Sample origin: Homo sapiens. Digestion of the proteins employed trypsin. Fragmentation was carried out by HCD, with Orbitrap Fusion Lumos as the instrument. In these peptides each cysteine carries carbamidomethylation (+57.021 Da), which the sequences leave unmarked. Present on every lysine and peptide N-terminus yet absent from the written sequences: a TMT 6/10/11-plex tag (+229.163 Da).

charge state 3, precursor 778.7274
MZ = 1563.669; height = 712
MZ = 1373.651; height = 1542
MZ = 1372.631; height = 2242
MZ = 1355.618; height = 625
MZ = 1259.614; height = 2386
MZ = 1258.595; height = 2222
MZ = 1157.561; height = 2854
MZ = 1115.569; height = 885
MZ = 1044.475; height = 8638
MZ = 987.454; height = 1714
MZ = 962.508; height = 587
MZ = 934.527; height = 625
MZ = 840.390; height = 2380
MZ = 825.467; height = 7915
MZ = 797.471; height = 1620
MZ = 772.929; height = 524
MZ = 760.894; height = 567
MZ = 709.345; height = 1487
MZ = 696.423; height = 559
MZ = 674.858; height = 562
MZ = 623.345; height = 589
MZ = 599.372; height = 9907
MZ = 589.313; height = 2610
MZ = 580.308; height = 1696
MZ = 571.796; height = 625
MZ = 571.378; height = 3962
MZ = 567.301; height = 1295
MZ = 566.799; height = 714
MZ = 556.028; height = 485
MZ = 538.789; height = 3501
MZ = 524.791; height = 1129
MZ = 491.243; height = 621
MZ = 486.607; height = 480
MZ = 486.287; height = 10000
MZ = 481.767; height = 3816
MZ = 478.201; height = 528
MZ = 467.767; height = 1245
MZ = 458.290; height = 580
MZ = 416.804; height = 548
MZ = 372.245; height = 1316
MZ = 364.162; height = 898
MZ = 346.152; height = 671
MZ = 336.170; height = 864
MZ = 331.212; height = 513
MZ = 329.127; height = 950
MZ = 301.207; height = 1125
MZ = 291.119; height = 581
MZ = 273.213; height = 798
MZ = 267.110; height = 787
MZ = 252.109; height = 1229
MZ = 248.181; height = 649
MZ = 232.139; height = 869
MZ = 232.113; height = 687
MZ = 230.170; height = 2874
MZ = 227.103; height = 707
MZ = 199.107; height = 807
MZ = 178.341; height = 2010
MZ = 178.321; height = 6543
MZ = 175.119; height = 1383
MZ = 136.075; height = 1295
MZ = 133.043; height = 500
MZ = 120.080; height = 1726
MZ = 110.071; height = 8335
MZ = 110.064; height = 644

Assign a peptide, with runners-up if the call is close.
AANIPEHNTIGFMFACVGR
Conf.: 0.99
Alternatives: -

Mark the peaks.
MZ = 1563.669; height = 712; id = ?
MZ = 1373.651; height = 1542; id = ?
MZ = 1372.631; height = 2242; id = ?
MZ = 1355.618; height = 625; id = y12-NH3
MZ = 1259.614; height = 2386; id = ?
MZ = 1258.595; height = 2222; id = ?
MZ = 1157.561; height = 2854; id = y10
MZ = 1115.569; height = 885; id = ?
MZ = 1044.475; height = 8638; id = y9
MZ = 987.454; height = 1714; id = y8
MZ = 962.508; height = 587; id = ?
MZ = 934.527; height = 625; id = ?
MZ = 840.390; height = 2380; id = y7
MZ = 825.467; height = 7915; id = b6
MZ = 797.471; height = 1620; id = a6
MZ = 772.929; height = 524; id = ?
MZ = 760.894; height = 567; id = ?
MZ = 709.345; height = 1487; id = y6
MZ = 696.423; height = 559; id = b5
MZ = 674.858; height = 562; id = ?
MZ = 623.345; height = 589; id = ?
MZ = 599.372; height = 9907; id = b4
MZ = 589.313; height = 2610; id = b9(2+)
MZ = 580.308; height = 1696; id = b9-H2O(2+)
MZ = 571.796; height = 625; id = ?
MZ = 571.378; height = 3962; id = a4
MZ = 567.301; height = 1295; id = ?
MZ = 566.799; height = 714; id = ?
MZ = 556.028; height = 485; id = ?
MZ = 538.789; height = 3501; id = b8(2+)
MZ = 524.791; height = 1129; id = ?
MZ = 491.243; height = 621; id = y4
MZ = 486.607; height = 480; id = ?
MZ = 486.287; height = 10000; id = b3
MZ = 481.767; height = 3816; id = b7(2+)
MZ = 478.201; height = 528; id = ?
MZ = 467.767; height = 1245; id = ?
MZ = 458.290; height = 580; id = a3
MZ = 416.804; height = 548; id = ?
MZ = 372.245; height = 1316; id = b2
MZ = 364.162; height = 898; id = int(PEH)
MZ = 346.152; height = 671; id = int(PEH-H2O)
MZ = 336.170; height = 864; id = ?
MZ = 331.212; height = 513; id = y3
MZ = 329.127; height = 950; id = ?
MZ = 301.207; height = 1125; id = b1
MZ = 291.119; height = 581; id = ?
MZ = 273.213; height = 798; id = a1
MZ = 267.110; height = 787; id = int(EH)
MZ = 252.109; height = 1229; id = int(HN)
MZ = 248.181; height = 649; id = ?
MZ = 232.139; height = 869; id = y2
MZ = 232.113; height = 687; id = ?
MZ = 230.170; height = 2874; id = tag ion
MZ = 227.103; height = 707; id = int(PE)
MZ = 199.107; height = 807; id = int(PE-CO)
MZ = 178.341; height = 2010; id = ?
MZ = 178.321; height = 6543; id = ?
MZ = 175.119; height = 1383; id = y1
MZ = 136.075; height = 1295; id = ?
MZ = 133.043; height = 500; id = imm(C(cam))
MZ = 120.080; height = 1726; id = imm(F)
MZ = 110.071; height = 8335; id = imm(H)
MZ = 110.064; height = 644; id = ?